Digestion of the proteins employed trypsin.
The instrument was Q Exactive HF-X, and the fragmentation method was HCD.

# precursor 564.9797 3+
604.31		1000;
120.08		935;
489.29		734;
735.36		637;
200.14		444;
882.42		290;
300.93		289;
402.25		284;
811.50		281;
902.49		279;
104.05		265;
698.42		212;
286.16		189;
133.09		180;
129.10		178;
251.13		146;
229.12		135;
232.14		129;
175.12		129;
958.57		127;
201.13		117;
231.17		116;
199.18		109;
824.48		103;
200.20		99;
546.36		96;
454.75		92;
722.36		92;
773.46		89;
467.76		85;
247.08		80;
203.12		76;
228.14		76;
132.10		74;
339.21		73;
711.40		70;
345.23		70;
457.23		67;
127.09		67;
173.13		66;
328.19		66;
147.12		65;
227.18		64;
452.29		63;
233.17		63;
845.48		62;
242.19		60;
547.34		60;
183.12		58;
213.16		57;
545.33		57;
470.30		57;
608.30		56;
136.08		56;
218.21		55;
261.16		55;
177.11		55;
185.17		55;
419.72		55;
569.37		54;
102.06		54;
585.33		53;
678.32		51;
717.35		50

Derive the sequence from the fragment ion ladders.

Precursor neutral mass is 1691.917 Da (m/z 564.9797, charge state 3+).

y series, read from the C-terminus, beginning at water plus a proton (19.018):
y1 175.12: +156.10 = R
y2 232.14: +57.02 = G
y3 345.23: +113.09 = L/I
y4 402.25: +57.02 = G
y5 489.29: +87.04 = S
y6 604.31: +115.02 = D
y7 735.36: +131.05 = M
y8 882.42: +147.06 = F
Remaining mass between the last y ion and MH+: 810.50 = an open gap

b ladder, read from the N-terminal end, beginning with a proton (1.007):
b2 242.19: +241.18 = tentatively K + L/I, order unknown
b4 470.30: +228.11 = tentatively D + L/I, or E + V, or M + P, order unknown
b5 569.37: +99.07 = V
b6 698.42: +129.05 = E
b7 811.50: +113.08 = L/I
b8 958.57: +147.07 = F

These steps get as far as (241.18 Da)(228.11 Da)VELFMDSGLGR, leaving the gaps open. Leu and Ile weigh the same, so both are written L.

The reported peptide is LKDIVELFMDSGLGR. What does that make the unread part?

241.18: LK, 241.179 by calculation
228.11: DI, 228.111 by calculation
Whole peptide: calculated 1691.892 Da, measured 1691.917.

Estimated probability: 0.99
Explained peaks: 102.06 (imm(E)), 104.05 (imm(M)), 120.08 (imm(F)), 175.12 (y1), 185.17 (int(IV-CO)), 201.13 (int(DI-CO)), 213.16 (int(IV)), 228.14 (int(GLG)), 229.12 (int(DI)), 232.14 (y2), 233.17 (int(LF-CO)), 242.19 (b2), 247.08 (int(MD)), 261.16 (int(LF)), 328.19 (int(DIV)), 339.21 (b3-H2O), 345.23 (y3), 402.25 (y4), 452.29 (b4-H2O), 457.23 (int(DIVE)), 470.30 (b4), 489.29 (y5), 569.37 (b5), 604.31 (y6), 698.42 (b6), 717.35 (y7-H2O), 735.36 (y7), 811.50 (b7), 882.42 (y8), 958.57 (b8)